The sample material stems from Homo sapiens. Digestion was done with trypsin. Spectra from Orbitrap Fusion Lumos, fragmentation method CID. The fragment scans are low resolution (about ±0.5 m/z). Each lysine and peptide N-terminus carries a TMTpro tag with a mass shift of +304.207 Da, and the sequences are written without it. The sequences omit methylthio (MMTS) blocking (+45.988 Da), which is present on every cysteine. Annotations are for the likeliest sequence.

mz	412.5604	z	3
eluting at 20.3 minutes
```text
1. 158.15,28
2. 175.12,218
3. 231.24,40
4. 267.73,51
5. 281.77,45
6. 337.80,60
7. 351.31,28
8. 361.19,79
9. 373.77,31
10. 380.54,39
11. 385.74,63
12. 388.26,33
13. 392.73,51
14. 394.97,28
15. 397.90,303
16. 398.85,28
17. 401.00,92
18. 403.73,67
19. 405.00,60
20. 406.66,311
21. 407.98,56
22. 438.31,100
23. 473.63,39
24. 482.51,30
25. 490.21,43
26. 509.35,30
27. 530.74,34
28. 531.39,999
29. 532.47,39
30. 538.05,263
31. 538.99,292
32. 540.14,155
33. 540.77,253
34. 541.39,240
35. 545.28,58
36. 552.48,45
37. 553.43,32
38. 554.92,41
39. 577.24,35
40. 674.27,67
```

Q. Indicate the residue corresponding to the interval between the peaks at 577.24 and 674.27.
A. For a gap of 97.03, the match is proline (P), with residue mass 97.05.

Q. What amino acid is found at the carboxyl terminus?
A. Arginine [R].

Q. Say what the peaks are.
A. b7^2 = 531.39, p-18^3 = 406.66, y1 = 175.12, b5^2 = 438.31, y3 = 361.19, y6 = 674.27, y6^2 = 337.80, y4 = 490.21, y5 = 577.24, y7^2 = 388.26, b4^2 = 373.77

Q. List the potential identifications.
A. RTPSEADR
Match confidence: 0.99

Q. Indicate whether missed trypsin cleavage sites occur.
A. n = 1; after R1.

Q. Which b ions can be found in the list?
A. b4, b5 and b7.

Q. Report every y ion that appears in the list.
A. y1, y3, y4, y5, y6 and y7.

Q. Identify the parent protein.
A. Protein numb homolog (NUMB, P49757), residues 435 to 442.